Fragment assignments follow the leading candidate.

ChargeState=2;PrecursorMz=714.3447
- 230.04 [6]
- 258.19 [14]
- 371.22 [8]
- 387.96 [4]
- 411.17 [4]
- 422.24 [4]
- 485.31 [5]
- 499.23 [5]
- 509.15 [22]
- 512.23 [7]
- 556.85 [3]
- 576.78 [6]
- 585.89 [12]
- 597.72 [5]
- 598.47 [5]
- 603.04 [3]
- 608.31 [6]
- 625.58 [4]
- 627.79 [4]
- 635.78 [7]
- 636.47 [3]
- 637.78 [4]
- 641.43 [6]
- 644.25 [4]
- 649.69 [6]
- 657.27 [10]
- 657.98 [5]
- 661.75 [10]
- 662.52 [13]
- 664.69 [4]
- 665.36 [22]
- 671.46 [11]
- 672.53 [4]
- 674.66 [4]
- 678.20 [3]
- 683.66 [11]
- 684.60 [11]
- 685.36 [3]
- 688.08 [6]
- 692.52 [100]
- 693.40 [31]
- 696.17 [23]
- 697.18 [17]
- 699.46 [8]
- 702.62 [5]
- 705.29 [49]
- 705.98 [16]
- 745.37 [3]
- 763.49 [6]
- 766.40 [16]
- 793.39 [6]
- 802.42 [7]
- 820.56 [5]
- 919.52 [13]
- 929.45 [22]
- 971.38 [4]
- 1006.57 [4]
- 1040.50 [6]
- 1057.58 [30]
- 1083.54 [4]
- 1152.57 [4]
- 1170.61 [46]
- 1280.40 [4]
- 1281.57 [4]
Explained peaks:
ion	m/z
y3	422.24
y4	509.15
y5	608.31
y6	665.36
y7	766.40
y8	929.45
y9	1057.58
y10	1170.61
y10++	585.89
b2	258.19
b3	371.22
b4	499.23
b5	662.52
b6	763.49
b7	820.56
b8	919.52
b9	1006.57
y9-NH3	1040.50
y10-H2O	1152.57
b6-H2O	745.37
b7-H2O	802.42
precursor-H2O++	705.29
Assignment: [+57.0215]-SIIQYTGVSDC[+57.0215]K
Reliability: 0.65

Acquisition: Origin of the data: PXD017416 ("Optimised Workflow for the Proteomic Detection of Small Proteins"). Biological source: Bacillus subtilis subsp. subtilis str. 168. Digest: trypsin. MS/MS fragmentation: CID. Fragment masses are of low resolution, good to about 0.5 m/z.